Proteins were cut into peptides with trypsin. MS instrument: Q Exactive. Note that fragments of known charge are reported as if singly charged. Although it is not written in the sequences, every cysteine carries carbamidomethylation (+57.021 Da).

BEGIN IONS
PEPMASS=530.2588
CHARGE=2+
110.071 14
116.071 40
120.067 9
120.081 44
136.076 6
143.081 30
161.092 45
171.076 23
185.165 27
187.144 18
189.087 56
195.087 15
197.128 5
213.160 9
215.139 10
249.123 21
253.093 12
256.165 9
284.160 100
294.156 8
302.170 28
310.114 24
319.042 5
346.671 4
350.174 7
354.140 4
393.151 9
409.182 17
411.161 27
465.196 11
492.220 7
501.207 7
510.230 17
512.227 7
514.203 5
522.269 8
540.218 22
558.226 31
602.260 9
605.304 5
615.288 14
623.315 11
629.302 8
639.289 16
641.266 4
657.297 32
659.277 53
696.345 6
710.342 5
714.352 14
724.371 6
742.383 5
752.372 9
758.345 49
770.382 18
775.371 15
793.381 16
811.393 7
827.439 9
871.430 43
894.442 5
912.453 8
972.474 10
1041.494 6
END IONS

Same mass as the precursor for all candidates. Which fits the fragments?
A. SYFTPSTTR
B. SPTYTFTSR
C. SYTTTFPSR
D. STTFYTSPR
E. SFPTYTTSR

The answer is D, STTFYTSPR. Count of matched b and y ions: 1 for A, 1 for B, 1 for C, 5 for D and 1 for E.

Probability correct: 0.98
Peak labels: 623.315 [y5]; 770.382 [y6]; 871.430 [y7]; 972.474 [y8]; 189.087 [b2]; 605.304 [y5-H2O]; 752.372 [y6-H2O]; 171.076 [b2-H2O]; 161.092 [a2]; 120.081 [imm. F]; 136.076 [imm. Y]